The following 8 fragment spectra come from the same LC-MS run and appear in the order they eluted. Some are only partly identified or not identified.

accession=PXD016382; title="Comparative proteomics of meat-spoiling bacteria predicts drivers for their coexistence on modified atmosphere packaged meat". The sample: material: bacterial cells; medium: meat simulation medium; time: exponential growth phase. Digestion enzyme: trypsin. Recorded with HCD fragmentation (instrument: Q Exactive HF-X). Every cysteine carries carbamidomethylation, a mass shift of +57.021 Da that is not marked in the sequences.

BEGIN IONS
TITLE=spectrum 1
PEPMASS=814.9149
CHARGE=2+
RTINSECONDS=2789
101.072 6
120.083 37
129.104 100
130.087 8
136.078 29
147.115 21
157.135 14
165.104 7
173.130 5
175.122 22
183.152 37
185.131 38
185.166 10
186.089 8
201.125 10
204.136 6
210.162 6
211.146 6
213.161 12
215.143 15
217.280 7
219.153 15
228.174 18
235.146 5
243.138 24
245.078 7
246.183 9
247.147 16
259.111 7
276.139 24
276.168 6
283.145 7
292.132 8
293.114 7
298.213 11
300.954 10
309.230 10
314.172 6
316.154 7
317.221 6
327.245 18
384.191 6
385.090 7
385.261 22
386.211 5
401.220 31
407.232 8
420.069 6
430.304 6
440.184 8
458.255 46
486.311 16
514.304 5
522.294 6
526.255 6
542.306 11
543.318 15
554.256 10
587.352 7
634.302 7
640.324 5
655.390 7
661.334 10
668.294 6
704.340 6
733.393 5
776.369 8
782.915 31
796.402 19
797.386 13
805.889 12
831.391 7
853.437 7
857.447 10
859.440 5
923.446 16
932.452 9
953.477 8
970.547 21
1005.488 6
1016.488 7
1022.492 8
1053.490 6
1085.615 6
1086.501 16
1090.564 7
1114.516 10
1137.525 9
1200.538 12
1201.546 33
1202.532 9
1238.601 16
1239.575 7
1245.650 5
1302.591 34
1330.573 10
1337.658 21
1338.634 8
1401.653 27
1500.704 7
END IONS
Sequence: KVVTDYFDM[Oxidation]IPER (99%)
Assigned peaks: immonium F 120.083, immonium Y 136.078, y1 175.122, b2-H2O 210.162, b2-NH3 211.146, b2 228.174, b3-H2O 309.230, internal VTD 316.154, b3 327.245, y3-NH3 384.191, y3 401.220, y4 514.304, b5 543.318, y5 661.334, y6 776.369, p-CH4SO++ 782.915, p-H2O++ 805.889, b7 853.437, y7-CH4SO 859.440, y7 923.446, y8 1086.501, y9 1201.546, y10 1302.591, y11-CH4SO 1337.658, y11 1401.653, y12 1500.704

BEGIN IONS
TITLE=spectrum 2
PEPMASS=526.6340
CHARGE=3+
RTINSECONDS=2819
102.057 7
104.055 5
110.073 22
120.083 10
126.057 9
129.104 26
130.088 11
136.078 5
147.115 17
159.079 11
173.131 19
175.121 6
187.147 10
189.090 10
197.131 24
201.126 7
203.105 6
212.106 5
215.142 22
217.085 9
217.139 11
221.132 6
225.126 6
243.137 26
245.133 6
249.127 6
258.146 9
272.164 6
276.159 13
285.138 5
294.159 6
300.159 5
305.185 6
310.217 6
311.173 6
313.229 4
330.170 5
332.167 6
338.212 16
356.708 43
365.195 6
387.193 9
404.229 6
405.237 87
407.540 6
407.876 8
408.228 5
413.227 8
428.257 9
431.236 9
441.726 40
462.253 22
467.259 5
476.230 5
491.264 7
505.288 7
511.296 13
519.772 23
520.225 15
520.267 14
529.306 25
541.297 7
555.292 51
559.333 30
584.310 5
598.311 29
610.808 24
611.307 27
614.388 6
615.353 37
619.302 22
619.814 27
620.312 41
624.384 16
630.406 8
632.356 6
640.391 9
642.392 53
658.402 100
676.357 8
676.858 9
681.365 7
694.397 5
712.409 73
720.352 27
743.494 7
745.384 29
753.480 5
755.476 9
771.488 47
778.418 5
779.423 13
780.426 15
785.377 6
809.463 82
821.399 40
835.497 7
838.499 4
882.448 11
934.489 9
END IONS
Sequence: unassigned

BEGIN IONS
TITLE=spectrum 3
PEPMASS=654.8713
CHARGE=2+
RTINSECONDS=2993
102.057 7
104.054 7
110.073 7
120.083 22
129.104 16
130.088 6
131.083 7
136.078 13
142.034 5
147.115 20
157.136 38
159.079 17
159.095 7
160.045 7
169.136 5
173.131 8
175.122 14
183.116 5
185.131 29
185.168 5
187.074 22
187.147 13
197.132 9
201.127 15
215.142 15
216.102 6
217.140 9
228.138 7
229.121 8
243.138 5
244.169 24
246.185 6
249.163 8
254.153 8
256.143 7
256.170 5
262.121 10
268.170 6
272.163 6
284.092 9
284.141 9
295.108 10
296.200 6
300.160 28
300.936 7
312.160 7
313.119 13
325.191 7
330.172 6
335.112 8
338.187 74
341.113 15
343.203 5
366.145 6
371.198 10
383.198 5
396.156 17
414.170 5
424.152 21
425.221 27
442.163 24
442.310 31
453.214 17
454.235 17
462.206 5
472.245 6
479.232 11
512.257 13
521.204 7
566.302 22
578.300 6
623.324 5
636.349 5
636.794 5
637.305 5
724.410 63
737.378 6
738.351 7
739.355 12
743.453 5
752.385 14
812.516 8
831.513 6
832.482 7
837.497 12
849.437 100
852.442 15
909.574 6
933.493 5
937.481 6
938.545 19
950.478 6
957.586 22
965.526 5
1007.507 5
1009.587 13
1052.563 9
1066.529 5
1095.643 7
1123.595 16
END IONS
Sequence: unknown

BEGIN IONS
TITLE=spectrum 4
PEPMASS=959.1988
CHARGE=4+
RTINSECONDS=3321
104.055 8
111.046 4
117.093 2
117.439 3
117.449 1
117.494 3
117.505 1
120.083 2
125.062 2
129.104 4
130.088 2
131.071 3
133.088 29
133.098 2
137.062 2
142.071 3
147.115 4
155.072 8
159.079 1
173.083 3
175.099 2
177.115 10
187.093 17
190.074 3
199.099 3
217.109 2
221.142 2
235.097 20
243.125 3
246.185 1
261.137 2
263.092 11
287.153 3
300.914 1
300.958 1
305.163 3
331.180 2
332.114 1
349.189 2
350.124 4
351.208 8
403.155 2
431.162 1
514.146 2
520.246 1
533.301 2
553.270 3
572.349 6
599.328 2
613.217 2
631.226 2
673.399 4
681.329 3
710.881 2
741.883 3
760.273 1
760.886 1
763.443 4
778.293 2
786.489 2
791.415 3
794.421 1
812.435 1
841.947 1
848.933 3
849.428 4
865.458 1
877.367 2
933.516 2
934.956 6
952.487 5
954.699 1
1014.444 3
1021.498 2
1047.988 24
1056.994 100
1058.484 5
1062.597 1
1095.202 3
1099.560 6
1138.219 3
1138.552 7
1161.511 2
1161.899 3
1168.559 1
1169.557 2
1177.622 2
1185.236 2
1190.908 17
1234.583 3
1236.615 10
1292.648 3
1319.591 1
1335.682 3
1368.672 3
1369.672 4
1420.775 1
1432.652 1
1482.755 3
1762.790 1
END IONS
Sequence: no reliable match

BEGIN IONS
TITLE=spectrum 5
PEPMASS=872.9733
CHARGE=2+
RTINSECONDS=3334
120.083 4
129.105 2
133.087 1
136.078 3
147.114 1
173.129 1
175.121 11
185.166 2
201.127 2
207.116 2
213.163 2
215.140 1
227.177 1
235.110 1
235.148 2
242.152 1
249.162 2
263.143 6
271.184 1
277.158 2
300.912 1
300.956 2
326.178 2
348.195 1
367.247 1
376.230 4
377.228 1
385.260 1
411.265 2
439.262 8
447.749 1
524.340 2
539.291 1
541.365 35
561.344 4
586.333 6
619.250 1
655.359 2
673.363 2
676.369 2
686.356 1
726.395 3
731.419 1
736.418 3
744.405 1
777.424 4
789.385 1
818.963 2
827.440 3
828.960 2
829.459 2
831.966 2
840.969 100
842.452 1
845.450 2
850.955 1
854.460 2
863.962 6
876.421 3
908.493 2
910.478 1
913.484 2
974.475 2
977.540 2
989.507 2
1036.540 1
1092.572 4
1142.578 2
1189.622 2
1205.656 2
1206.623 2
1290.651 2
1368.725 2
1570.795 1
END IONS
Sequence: [Gln->pyro-Glu]-QTLLFSATM[Oxidation]PDPIRR (99%)
Assigned peaks: immonium F 120.083, y1 175.121, b3 326.178, internal LFS 348.195, a4 411.265, b4 439.262, y4-NH3 524.340, y4 541.365, b5 586.333, b6-H2O 655.359, b6 673.363, b7-H2O 726.395, y6-NH3 736.418, b7 744.405, b8-H2O 827.440, p-CH4SO++ 840.969, b8 845.450, p-H2O++ 863.962, b9-H2O 974.475, y10-NH3 1142.578, b14 1570.795

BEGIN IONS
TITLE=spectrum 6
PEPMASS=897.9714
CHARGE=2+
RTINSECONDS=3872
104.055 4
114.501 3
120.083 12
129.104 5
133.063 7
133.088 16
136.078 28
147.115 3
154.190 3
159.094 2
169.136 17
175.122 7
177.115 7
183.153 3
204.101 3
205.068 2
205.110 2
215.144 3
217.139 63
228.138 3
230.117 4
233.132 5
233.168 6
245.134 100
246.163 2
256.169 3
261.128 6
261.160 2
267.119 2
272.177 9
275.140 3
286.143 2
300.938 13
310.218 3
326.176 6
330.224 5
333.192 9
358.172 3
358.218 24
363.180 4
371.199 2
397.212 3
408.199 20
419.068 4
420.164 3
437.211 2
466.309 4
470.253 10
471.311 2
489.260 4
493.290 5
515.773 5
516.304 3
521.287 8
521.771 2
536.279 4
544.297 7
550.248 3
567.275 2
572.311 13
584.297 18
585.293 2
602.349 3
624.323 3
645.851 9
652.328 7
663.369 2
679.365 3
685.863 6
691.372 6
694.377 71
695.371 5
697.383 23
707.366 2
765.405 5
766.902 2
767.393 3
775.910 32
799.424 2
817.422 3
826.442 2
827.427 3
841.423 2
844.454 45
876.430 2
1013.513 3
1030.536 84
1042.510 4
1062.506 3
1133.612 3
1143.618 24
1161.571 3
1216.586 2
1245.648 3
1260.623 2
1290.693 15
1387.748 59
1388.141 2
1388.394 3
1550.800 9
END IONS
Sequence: IMYPFIWFLNHSAR (99%)
Assigned peaks: immonium M 104.055, immonium F 120.083, immonium Y 136.078, immonium W 159.094, y1 175.122, a2 217.139, internal LN 228.138, internal YP-CO 233.132, b2 245.134, y2 246.163, internal YP 261.128, y3 333.192, internal PFI 358.218, b3 408.199, y4 470.253, y8++ 515.773, internal PFIW 544.297, y5-NH3 567.275, y9++ 572.311, y5 584.297, y10++ 645.851, b5 652.328, y6-H2O 679.365, y11-NH3++ 685.863, internal PFIWF 691.372, y11++ 694.377, y6 697.383, b6 765.405, y12-H2O++ 766.902, y12-NH3++ 767.393, y12++ 775.910, y7-H2O 826.442, y7-NH3 827.427, y13++ 841.423, y7 844.454, y8-NH3 1013.513, y8 1030.536, y9 1143.618, y10 1290.693, y11 1387.748, y12 1550.800

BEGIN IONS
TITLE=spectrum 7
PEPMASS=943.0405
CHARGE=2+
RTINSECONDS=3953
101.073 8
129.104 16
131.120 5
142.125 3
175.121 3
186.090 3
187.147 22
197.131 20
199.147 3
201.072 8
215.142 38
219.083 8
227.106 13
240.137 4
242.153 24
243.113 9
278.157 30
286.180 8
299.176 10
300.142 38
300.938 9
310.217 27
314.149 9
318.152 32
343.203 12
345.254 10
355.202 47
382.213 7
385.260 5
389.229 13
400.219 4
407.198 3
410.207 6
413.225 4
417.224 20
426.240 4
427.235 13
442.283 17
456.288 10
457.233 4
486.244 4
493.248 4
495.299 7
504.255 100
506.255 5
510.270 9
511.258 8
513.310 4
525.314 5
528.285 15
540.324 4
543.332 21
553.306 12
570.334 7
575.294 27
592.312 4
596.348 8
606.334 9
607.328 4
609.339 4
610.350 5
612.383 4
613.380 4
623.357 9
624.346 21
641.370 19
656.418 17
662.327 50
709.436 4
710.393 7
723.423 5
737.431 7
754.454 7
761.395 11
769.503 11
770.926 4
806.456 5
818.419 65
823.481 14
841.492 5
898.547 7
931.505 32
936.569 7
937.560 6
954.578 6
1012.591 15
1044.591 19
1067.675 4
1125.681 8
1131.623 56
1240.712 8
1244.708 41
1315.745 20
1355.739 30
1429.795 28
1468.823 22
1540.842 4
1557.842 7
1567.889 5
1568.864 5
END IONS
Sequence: ITLQNALSLIGVSAPEKM (99%)
Assigned peaks: immonium Q 101.073, internal NA 186.090, a2 187.147, b2-H2O 197.131, b2 215.142, internal PE 227.106, internal LQ 242.153, internal QN 243.113, y2 278.157, internal NAL 299.176, b3-H2O 310.217, internal QNA 314.149, internal TLQ 343.203, internal PEK 355.202, y3 407.198, internal APEK 426.240, internal LQNA 427.235, b4 456.288, y4-H2O 486.244, y4 504.255, b5-NH3 553.306, b5 570.334, y5 575.294, b6-H2O 623.357, b6-NH3 624.346, b6 641.370, y6 662.327, b7-NH3 737.431, b7 754.454, y7 761.395, y8 818.419, b8-H2O 823.481, b8 841.492, y9 931.505, b9-H2O 936.569, b9 954.578, y10 1044.591, y11 1131.623, y12 1244.708, y13 1315.745, y14 1429.795, y15 1557.842

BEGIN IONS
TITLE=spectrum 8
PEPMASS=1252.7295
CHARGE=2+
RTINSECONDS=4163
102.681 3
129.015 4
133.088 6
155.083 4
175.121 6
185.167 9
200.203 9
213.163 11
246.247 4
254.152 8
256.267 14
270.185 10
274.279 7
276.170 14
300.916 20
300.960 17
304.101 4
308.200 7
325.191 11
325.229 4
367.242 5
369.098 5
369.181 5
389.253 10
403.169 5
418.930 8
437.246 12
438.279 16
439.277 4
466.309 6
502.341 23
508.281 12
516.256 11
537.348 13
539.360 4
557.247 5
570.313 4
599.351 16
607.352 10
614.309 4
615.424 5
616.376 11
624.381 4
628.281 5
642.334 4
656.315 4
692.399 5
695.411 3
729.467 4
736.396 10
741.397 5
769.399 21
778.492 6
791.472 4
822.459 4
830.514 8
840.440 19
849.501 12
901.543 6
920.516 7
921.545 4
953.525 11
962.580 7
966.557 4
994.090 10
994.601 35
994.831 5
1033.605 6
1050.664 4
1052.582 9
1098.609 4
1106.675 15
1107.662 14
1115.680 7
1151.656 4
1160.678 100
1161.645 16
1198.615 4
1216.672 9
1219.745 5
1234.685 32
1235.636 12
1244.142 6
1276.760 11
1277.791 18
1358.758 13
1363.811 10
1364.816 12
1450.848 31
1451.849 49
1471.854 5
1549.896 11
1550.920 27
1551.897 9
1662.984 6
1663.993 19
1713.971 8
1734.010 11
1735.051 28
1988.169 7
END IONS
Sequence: AIPPLEAVELLNETLATINLELK (90%)
Assigned peaks: y5-NH3 599.351, y5 616.376, b7 692.399, y6 729.467, b8 791.472, y7 830.514, y8 901.543, b9 920.516, b10 1033.605, y10 1115.680, y21-H2O++ 1151.656, y21++ 1160.678, y12 1358.758, y13 1471.854, y15 1713.971